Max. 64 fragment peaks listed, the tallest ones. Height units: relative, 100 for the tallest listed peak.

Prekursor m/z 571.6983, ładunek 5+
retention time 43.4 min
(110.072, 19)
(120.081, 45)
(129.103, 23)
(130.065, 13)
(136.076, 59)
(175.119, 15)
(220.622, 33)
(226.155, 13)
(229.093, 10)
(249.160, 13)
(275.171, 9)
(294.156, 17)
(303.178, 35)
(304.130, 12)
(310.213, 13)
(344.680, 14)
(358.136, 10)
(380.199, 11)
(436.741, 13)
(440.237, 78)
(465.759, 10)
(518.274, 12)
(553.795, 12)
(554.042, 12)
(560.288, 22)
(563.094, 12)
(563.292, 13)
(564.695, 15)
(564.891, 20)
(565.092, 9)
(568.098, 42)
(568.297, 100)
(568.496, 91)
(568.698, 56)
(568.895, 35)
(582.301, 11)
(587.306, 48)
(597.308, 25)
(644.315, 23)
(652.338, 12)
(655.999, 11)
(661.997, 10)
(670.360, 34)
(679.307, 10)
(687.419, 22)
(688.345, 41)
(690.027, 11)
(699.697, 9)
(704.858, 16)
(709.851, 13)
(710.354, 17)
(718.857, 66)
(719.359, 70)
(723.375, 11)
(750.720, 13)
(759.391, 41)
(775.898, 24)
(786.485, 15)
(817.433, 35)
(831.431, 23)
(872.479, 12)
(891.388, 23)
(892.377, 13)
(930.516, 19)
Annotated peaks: 110.072: H immonium; 120.081: F immonium; 136.076: Y immonium; 175.119: y1; 220.622: y3^2; 226.155: int. PK; 294.156: y4^2; 303.178: y2; 344.680: y5^2; 380.199: y6^2; 436.741: y7^2; 440.237: y3; 518.274: y8^2; 560.288: y9-17^2; 568.098: precursor-18^5; 568.297: precursor-17^5; 568.496: precursor-17^5 M+1; 568.698: precursor-17^5 M+2; 568.895: precursor-17^5 M+3; 582.301: b9^2; 587.306: y4; 597.308: y10^2; 644.315: b5; 709.851: b11-18^2; 710.354: b11-18^2 M+1; 718.857: b11^2; 719.359: b11^2 M+1; 759.391: y6; 831.431: b13^2; 872.479: y7
Call: ARWTETYVRWSPKGTYLATFHQR, almost certain
Elemental formula: C132H192N38O34
Precursor mass error: +3.1 ppm
Bonds covered: 12 of 22
Protein match: Eukaryotic translation initiation factor 3 subunit B (EIF3B, P55884)
Species: Homo sapiens

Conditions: The biological source of the sample is Homo sapiens. The digest was prepared with trypsin. Fragmentation type: HCD.